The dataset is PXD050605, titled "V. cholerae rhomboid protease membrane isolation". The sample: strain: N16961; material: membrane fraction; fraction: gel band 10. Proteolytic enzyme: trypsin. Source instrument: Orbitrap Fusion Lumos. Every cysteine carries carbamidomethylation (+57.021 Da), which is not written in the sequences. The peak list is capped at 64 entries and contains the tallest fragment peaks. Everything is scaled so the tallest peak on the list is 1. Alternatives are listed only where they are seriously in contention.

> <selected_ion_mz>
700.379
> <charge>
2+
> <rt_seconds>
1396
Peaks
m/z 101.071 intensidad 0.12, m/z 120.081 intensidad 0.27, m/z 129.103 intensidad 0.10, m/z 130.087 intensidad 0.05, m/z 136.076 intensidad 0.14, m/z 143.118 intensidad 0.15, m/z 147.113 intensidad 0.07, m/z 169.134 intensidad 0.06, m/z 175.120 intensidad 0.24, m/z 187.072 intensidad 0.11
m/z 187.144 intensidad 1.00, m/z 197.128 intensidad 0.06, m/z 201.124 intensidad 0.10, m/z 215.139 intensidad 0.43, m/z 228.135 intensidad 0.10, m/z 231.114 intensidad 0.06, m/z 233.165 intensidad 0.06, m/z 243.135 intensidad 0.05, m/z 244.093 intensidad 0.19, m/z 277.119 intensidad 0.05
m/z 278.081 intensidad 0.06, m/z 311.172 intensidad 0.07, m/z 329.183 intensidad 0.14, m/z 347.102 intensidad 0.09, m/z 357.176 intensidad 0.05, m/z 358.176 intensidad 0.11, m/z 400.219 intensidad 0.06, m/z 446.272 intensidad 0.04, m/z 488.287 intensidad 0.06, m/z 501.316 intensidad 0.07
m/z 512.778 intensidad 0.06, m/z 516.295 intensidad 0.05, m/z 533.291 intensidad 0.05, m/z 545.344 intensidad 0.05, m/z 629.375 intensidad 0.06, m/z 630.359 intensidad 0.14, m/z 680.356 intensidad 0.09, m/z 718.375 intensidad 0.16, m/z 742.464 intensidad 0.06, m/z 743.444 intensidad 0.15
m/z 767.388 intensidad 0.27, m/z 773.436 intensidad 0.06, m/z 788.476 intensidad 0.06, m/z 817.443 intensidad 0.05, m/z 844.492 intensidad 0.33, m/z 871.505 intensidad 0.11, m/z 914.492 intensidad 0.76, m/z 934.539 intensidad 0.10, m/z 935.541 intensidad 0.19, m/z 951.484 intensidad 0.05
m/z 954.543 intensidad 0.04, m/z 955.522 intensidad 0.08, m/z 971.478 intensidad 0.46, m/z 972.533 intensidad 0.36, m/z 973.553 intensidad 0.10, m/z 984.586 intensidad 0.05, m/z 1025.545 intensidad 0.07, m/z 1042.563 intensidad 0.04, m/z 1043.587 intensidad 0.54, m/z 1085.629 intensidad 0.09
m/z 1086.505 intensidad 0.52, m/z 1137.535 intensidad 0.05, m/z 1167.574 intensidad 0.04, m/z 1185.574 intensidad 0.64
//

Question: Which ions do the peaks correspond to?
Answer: {"175.120": "y1 +R", "501.316": "y4 +NIV", "630.359": "y5 +E", "743.444": "y6 +I", "844.492": "y7 +T", "1043.587": "y9 +AQ", "187.072": "b2 +GE", "244.093": "b3 +G", "357.176": "b4 +I", "954.543": "y8-H2O", "955.522": "y8-NH3", "329.183": "a4", "101.071": "immonium Q"}

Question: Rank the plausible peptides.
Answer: GEGIAQTIENIVR - very strong
Looks chimeric with: TTLTLELIAAAQR/2 at m/z 700.91, with y6 629.375, y7 742.464, y8 871.505, y9 984.586, y10 1085.629